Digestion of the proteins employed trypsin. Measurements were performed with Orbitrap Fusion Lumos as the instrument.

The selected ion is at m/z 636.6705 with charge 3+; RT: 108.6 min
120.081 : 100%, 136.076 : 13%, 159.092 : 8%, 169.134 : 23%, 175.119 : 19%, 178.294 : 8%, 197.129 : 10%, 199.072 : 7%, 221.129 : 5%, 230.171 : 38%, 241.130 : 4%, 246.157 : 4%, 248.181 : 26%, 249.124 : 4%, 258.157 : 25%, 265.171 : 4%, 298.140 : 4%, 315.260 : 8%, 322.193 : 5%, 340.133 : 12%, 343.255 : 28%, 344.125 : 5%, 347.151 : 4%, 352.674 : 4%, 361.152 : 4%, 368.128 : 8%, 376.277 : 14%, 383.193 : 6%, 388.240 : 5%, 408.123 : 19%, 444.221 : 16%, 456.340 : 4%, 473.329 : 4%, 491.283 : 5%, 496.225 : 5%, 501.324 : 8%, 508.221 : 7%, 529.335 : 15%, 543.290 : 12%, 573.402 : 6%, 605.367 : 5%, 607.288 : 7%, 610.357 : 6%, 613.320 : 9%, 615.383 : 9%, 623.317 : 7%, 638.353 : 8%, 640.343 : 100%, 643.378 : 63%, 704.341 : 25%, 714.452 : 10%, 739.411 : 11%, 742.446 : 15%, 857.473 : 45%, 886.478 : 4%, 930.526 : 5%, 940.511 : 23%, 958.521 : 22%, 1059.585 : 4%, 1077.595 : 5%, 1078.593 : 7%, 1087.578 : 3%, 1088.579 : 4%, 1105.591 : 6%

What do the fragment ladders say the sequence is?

For the precursor at m/z 636.6705 in charge state 3+, the neutral mass is 1906.990 Da.

Here is the y series, read from the C-terminus and starting from water plus a proton (19.018):
y1 175.119: +156.101 = R
y(n) 508.221: +333.102 = a gap consistent with M(+15.99) + W
y(n) 607.288: +99.067 = V
y(n) 704.341: +97.053 = P
Gap between the last y ion and the whole peptide (MH+): 1203.66 = an unassigned stretch

b series (read from the N-terminus; start 1.007, a proton):
b1 343.255: +342.248 = L/I with the terminal +229.16
b2 529.335: +186.080 = W
b3 643.378: +114.043 = N
b4 742.446: +99.068 = V
b5 857.473: +115.027 = D
b6 958.521: +101.048 = T
b7 1105.591: +147.070 = F

Joining the ladders at b 1105.591 and y 704.341: 99.07 = V

Partial sequence: [TMT6plex]-LWNVDTFVPV(333.102 Da)R. Each L may be isoleucine.

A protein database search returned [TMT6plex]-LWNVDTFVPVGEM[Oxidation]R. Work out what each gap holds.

333.102 = GEM[Oxidation] (calculated 333.099)
Its calculated mass is 1906.981 Da, and the precursor gives 1906.990.

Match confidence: 0.99
Annotated peaks: 175.119 = y1, 508.221 = y4, 607.288 = y5, 704.341 = y6, 352.674 = y6²⁺, 343.255 = b1, 529.335 = b2, 643.378 = b3, 742.446 = b4, 857.473 = b5, 958.521 = b6, 1105.591 = b7, 258.157 = y2-CH4SO, 444.221 = y4-CH4SO, 543.290 = y5-CH4SO, 640.343 = y6-CH4SO, 739.411 = y7-CH4SO, 886.478 = y8-CH4SO, 940.511 = b6-H2O, 1087.578 = b7-H2O, 315.260 = a1, 615.383 = a3, 714.452 = a4, 930.526 = a6, 1077.595 = a7, 169.134 = internal VP-CO, 197.129 = internal VP, 221.129 = internal TF-CO, 249.124 = internal TF, 383.193 = internal PVGE, 120.081 = Imm-F, 159.092 = Imm-W, 230.171 = tag ion, 1078.593 = a7 iso1, 1088.579 = b7-H2O iso1